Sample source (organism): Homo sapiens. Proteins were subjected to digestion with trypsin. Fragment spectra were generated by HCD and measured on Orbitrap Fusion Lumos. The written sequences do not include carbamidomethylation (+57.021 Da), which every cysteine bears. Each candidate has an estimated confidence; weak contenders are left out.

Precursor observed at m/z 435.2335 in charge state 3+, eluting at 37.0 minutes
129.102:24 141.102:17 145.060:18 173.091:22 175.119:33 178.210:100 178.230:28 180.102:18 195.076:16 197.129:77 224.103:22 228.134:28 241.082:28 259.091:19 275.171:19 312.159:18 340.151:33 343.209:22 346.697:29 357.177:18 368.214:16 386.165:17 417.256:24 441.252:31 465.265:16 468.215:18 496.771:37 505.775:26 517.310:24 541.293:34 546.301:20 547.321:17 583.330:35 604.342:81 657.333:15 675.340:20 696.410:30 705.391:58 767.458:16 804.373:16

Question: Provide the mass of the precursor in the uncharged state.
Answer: 1302.679 Da, found by subtracting 1.00728 from the m/z and multiplying the difference by 3.

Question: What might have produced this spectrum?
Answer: EEVQLTSK[+114.0429]QK
Certainty: 98%
Alternative assignments: none in contention

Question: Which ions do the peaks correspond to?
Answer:
mz,ion
129.102,y1-H2O
241.082,b2-H2O
259.091,b2
275.171,y2
340.151,b3-H2O
357.177,int(EVQ)
468.215,b4-H2O
517.310,y3
604.342,y4
705.391,y5

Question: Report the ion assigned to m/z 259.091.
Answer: The ion at m/z 259.091 is b2, corresponding to the first 2 residues (EE), charge 1+.

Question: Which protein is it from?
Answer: Stalled ribosome sensor GCN1 (GCN1, Q92616), residues 822 to 831.

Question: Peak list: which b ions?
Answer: b2.

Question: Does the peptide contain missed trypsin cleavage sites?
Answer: The peptide contains none.